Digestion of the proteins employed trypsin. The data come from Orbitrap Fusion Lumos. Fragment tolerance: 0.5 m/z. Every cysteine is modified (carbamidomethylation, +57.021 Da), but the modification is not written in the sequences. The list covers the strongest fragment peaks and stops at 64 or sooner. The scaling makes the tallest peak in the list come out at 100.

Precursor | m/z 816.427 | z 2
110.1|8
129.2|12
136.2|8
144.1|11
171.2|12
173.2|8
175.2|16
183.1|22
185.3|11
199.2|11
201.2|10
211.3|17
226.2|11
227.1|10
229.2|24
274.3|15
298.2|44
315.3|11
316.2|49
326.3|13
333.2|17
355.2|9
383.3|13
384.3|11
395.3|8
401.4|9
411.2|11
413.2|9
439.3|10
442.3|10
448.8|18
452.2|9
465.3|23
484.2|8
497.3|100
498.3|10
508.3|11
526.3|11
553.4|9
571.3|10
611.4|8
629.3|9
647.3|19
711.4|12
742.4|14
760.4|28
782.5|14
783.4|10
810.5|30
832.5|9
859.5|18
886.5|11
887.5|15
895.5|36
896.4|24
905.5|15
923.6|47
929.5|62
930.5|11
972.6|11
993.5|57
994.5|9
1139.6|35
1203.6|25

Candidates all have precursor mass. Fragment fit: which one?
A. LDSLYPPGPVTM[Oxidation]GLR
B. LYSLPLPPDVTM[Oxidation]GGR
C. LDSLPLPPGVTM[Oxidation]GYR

C
b and y ion matches: 5 for A, 1 for B and 12 for C.

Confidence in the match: firm
Ions assigned: 175.2: y1 +R, 395.3: y3 +GY, 742.4: y6 +VTM[Oxidation], 896.4: y8 +PG, 448.8: y8^2+, 993.5: y9 +P, 497.3: y9^2+, 1203.6: y11 +PL, 229.2: b2 +LD, 316.2: b3 +S, 526.3: b5 +LP, 298.2: b3-H2O, 411.2: b4-H2O, 508.3: b5-H2O, 201.2: a2, 401.4: a4, 611.4: a6, 136.2: imm Y, 994.5: y9 isotope